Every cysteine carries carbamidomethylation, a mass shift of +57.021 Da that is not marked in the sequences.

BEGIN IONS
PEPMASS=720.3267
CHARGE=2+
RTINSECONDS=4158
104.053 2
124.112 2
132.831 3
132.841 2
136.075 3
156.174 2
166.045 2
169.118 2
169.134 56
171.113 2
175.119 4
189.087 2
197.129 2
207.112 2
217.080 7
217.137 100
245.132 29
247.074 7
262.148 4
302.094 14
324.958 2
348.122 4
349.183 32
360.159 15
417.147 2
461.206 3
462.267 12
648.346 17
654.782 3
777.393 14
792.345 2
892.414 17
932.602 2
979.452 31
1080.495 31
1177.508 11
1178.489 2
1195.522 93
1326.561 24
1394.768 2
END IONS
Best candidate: IMDTSDEWISSR
Confidence in the match: 98%
Other contenders: -
PTMs: none | Formula: C60H94N16O23S | Error: -0.7 ppm | Backbone bonds with an ion: 11 of 11 | Measured neutral mass: 1438.639 Da
Marked peaks:
104.053: imm. M
175.119: y1
189.087: TS internal
217.080: DT internal
217.137: a2
245.132: b2
247.074: MD internal
262.148: y2
348.122: MDT internal
349.183: y3
360.159: b3
461.206: b4
462.267: y4
648.346: y5
654.782: y11-H2O++
777.393: y6
892.414: y7
979.452: y8
1080.495: y9
1177.508: y10-H2O
1195.522: y10
1326.561: y11

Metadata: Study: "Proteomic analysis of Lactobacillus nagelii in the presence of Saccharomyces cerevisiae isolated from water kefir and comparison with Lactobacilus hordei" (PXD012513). Recorded for this sample: organism: Liquorilactobacillus hordei; strain: TMW 1.1822; material: whole culture cells; treatment: none (single culture); time: 10 hour; medium: water kefir medium. Protease used: trypsin. For these measurements the instrument was Q Exactive HF and fragmentation was done by HCD.